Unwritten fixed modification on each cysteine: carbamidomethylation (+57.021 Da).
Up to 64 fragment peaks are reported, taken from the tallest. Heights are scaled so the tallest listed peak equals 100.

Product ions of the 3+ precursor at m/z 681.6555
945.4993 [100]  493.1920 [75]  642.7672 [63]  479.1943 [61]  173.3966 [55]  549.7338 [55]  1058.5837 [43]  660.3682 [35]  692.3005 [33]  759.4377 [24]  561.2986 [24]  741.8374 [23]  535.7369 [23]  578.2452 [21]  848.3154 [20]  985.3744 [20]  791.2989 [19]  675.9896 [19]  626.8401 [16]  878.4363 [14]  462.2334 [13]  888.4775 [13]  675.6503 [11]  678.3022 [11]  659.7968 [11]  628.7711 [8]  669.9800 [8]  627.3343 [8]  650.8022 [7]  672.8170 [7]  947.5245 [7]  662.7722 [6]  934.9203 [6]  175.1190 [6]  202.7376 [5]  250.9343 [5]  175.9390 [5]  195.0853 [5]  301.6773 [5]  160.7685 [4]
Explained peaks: 175.1190 = y1 | 462.2334 = y4 | 561.2986 = y5 | 660.3682 = y6 | 759.4377 = y7 | 888.4775 = y8 | 945.4993 = y9 | 1058.5837 = y10 | 626.8401 = y12++ | 791.2989 = b6 | 848.3154 = b7 | 985.3744 = b8 | 493.1920 = b8++ | 549.7338 = b9++ | 578.2452 = b10++ | 642.7672 = b11++ | 692.3005 = b12++ | 741.8374 = b13++ | 934.9203 = b17++ | 675.6503 = prec-H2O+++ | 675.9896 = prec-H2O+++ isotope
Hits:
1. GW[Dioxidation]RDEDGHLGEVVVSAER: leaning

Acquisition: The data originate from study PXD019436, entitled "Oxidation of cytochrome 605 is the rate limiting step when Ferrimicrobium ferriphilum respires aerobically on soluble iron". Taxonomy: Ferrimicrobium acidiphilum DSM 19497. Sample details: run type: fraction series; strain: DSM 19497; material: cells; fraction: basic reverse phase fraction 05. For digestion, trypsin was used. Instrument and fragmentation method: Orbitrap Fusion, HCD.